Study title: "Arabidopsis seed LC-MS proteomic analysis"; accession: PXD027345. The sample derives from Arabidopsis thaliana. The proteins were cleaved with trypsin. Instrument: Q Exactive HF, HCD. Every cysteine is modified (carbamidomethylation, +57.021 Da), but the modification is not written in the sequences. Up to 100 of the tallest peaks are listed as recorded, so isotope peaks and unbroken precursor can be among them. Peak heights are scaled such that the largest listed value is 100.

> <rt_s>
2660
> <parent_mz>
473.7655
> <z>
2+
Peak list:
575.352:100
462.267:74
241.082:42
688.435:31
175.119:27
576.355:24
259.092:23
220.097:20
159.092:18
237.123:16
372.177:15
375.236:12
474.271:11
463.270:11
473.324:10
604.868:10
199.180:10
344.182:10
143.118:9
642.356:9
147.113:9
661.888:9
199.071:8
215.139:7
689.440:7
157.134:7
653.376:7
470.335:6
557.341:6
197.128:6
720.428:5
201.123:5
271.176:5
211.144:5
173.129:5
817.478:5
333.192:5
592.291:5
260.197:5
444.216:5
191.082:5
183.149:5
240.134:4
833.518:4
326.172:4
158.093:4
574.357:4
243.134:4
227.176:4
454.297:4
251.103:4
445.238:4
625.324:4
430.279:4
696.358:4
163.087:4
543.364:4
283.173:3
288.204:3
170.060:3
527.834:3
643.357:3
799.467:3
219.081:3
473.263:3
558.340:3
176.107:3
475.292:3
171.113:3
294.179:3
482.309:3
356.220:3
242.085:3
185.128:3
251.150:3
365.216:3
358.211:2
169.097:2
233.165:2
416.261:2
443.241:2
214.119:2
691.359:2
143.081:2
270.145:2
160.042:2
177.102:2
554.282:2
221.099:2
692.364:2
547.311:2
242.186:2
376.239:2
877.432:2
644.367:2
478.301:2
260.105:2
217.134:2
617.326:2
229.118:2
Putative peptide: [Acetyl]-SEILSSLR [99%]
Modified residues: acetylation on the N-terminus | Elemental formula: C40H71N11O15 | Theoretical neutral mass: 945.5131 Da | Precursor error: +3.5 ppm | Matched intensity: 59% | Source protein: Aminopeptidase P1 (APP1, F4JQH3) | Residues: 2-9
Matched peaks:
175.119: y1
288.204: y2
375.236: y3
462.267: y4
575.352: y5
688.435: y6
817.478: y7
259.092: b2
372.177: b3
158.093: y1-17
271.176: y2-17
358.211: y3-17
445.238: y4-17
557.341: y5-18
799.467: y7-18
241.082: b2-18
554.282: b5-18
344.182: a3
173.129: internal-LS-28
199.180: internal-IL-28
201.123: internal-LS
215.139: internal-EI-28
227.176: internal-IL
243.134: internal-EI
356.220: internal-EIL
242.085: b2-18+i
376.239: y3+i
463.270: y4+i
558.340: y5-18+i
576.355: y5+i
689.440: y6+i